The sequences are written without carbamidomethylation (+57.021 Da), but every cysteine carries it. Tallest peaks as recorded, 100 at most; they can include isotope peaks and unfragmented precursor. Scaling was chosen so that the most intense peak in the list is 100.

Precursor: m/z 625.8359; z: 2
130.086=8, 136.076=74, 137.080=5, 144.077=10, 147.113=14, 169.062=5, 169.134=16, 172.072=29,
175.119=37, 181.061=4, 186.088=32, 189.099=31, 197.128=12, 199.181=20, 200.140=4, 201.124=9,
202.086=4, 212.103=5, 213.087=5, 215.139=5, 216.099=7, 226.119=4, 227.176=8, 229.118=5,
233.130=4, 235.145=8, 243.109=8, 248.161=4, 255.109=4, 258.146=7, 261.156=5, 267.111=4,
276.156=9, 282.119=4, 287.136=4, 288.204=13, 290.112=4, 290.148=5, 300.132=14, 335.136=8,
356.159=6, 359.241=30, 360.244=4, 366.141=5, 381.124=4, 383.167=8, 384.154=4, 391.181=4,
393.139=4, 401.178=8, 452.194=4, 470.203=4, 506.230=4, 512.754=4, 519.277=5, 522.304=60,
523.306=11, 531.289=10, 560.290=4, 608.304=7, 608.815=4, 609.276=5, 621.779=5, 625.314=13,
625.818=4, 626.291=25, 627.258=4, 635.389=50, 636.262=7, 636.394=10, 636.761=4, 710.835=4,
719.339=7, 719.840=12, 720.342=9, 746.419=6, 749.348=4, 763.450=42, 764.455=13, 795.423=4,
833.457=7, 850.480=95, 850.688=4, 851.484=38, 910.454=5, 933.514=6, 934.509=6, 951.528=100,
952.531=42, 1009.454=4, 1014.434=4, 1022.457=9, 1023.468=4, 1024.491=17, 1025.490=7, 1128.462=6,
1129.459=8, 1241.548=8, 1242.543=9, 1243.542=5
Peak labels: 136.08 immonium Y, 199.18 a(2), 1024.49 y(8), 147.11 y(1), 276.16 y(2), 130.09 y(1)-17, 227.18 b(2), 258.15 y(2)-18, 1025.49 y(8) 13C, 910.45 y(7), 519.28 y(4), 137.08 immonium Y 13C, 391.18 y(3), 560.29 y(9)-18(2+), 512.75 y(8)(2+), 795.42 y(6)
ID: LLNDYIKDEK (confidence 90%)
PTMs: none; Theoretical neutral mass: 1249.6554 Da; Explained intensity: 15%; Cleavages seen: 7 of 9; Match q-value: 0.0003; Residues whose order the peaks leave open: Y5-I6
Likely interfering peptide: GGGQTSQIYAIR [z=2] - 172.07 b(3), 175.12 y(1), 288.20 y(2), 300.13 b(4), 359.24 y(3), 401.18 b(5), 522.30 y(4), 635.39 y(5), 763.45 y(6), 850.48 y(7), 951.53 y(8)

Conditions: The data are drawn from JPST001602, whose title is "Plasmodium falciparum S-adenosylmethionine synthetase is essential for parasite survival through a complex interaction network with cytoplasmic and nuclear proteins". Conditions of this sample: organism: Plasmodium falciparum; strain: NF54; extract: streptavidin pull-down of biotinylated proteins; method: nanoLC-MS/MS Orbitrap Exploris 480 DDA positive mode. Enzymatic digestion was performed using trypsin. The experiment used HCD for fragmentation.